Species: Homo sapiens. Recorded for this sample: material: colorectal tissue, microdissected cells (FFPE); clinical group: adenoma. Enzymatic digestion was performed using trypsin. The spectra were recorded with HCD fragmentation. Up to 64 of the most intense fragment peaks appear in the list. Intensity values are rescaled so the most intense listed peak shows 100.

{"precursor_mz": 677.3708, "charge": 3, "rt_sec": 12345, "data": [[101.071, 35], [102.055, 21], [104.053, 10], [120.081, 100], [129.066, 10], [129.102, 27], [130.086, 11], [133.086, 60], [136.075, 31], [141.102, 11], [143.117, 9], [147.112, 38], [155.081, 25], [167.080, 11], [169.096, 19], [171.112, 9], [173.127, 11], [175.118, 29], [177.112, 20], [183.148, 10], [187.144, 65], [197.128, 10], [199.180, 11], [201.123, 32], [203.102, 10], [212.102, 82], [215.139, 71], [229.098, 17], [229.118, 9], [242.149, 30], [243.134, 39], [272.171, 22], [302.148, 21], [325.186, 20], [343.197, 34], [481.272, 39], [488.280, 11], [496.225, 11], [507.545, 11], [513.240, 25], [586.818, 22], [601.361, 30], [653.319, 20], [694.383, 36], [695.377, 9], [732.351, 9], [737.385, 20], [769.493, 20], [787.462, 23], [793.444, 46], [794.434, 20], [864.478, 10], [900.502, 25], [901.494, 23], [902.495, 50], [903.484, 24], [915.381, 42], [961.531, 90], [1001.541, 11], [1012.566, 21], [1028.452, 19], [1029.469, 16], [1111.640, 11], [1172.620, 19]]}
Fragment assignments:
147.112,y1
694.383,y6
793.444,y7
864.478,y8
961.531,y9
481.272,y9++
1172.620,y11
586.818,y11++
737.385,y14++
215.139,b2
343.197,b3
129.102,y1-H2O
130.086,y1-NH3
197.128,b2-H2O
325.186,b3-H2O
187.144,a2
242.149,internal-AVA
302.148,internal-PGF
101.071,imm. Q
102.055,imm. E
120.081,imm. F
136.075,imm. Y
Matches:
1. TLQLTPGFPNPAVAEAYLK (0.99)
Modified residues: none; Share of listed intensity explained: 47%; Bonds covered: 9 of 18; Source protein: DNA excision repair protein ERCC-5 (ERCC5, P28715); Protein's organism: Homo sapiens; Precursor neutral mass: 2029.091 Da; Order not shown by the fragments: T1-L2, L4-T5, P6-F8, P9-N10, A14-L18